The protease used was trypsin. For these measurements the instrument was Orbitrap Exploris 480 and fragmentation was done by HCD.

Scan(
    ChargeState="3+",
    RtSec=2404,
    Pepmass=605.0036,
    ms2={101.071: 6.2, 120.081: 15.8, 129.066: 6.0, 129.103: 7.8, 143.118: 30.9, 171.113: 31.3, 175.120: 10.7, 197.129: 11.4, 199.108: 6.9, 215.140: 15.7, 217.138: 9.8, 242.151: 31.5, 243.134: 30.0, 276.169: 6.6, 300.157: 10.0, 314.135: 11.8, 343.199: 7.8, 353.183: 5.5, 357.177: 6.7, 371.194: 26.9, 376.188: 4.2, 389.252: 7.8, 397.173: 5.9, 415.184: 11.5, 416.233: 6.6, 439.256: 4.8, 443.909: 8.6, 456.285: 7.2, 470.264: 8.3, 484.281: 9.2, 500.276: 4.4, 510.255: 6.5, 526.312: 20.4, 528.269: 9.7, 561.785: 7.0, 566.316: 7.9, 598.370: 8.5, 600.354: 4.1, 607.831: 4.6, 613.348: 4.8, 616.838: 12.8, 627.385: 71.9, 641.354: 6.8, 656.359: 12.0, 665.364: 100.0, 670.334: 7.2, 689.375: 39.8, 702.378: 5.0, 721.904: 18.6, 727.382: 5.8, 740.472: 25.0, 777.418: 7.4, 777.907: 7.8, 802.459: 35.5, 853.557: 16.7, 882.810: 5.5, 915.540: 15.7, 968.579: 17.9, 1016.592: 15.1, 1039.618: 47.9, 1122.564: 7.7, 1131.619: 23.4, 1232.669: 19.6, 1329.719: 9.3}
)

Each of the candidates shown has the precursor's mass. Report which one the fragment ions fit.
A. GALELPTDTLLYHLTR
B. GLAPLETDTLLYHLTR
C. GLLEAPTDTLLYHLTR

Answer A: GALELPTDTLLYHLTR. Match counts for b and y ions: 19 for A, 14 for B and 16 for C.

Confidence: 0.99
Annotation:
175.120	y1
276.169	y2
389.252	y3
526.312	y4
689.375	y5
802.459	y6
915.540	y7
1016.592	y8
1131.619	y9
566.316	y9 2+
1232.669	y10
616.838	y10 2+
1329.719	y11
665.364	y11 2+
721.904	y12 2+
129.066	b2
242.151	b3
371.194	b4
484.281	b5
607.831	y10-H2O 2+
656.359	y11-H2O 2+
777.418	y13-H2O 2+
777.907	y13-NH3 2+
353.183	b4-H2O
101.071	a2
343.199	a4
456.285	a5
171.113	PT-CO internal
197.129	TL-H2O internal
199.108	PT internal
215.140	TL internal
243.134	LE internal
314.135	PTD internal
415.184	PTDT internal
528.269	PTDTL internal
641.354	PTDTLL internal